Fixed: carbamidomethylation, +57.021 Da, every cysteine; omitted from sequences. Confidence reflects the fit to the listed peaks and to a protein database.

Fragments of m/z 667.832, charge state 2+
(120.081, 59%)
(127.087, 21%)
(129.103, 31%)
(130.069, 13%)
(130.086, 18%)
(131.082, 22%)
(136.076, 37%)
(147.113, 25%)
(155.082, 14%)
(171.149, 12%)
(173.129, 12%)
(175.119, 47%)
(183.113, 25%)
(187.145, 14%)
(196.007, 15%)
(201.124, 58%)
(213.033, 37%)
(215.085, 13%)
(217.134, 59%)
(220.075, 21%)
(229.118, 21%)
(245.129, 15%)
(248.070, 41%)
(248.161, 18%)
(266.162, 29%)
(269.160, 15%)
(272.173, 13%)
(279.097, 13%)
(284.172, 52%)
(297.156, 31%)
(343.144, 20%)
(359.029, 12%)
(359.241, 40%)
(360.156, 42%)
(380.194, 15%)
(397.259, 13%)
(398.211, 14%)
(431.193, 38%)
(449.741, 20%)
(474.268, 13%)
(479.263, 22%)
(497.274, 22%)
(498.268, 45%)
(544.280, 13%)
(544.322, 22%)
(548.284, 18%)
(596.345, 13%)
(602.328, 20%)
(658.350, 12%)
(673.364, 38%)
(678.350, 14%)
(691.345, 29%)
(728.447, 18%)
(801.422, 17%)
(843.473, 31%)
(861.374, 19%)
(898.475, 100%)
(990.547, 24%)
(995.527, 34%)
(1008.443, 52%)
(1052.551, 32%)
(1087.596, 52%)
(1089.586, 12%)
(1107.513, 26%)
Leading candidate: SCPFDAIFIHK (99%)
Elemental formula: C62H91N15O16S
Share of listed intensity explained: 33%
Cleavages seen: 8 of 10
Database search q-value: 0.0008
Measured neutral mass: 1333.649 Da
Residues the ladder does not order: S1-C2, A6-I7
Ion assignments: [(147.113, "y1 +K"), (284.172, "y2 +H"), (397.259, "y3 +I"), (544.322, "y4 +F"), (728.447, "y6 +AI"), (843.473, "y7 +D"), (990.547, "y8 +F"), (1087.596, "y9 +P"), (248.070, "b2 +SC"), (129.103, "y1-H2O"), (130.086, "y1-NH3"), (266.162, "y2-H2O"), (220.075, "a2"), (360.156, "internal-PFD"), (431.193, "internal-PFDA"), (544.280, "internal-PFDAI"), (691.345, "internal-PFDAIF"), (120.081, "immonium F")]

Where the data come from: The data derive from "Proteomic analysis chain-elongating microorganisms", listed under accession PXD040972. Cell pellets lysed by bead beating in TEAB/NaDOC/B-PER, TCA precipitation, reduction, alkylation, trypsin digestion, HLB SPE; nanoLC C18 (EASY-nLC 1200) with Q Exactive Plus Orbitrap, DDA top 10, label-free quantification. Experimental condition: organism: Clostridium kluyveri-dominated enrichment culture; material: cell pellet; medium: mineral medium. Digestion: trypsin. Spectra were acquired by HCD fragmentation.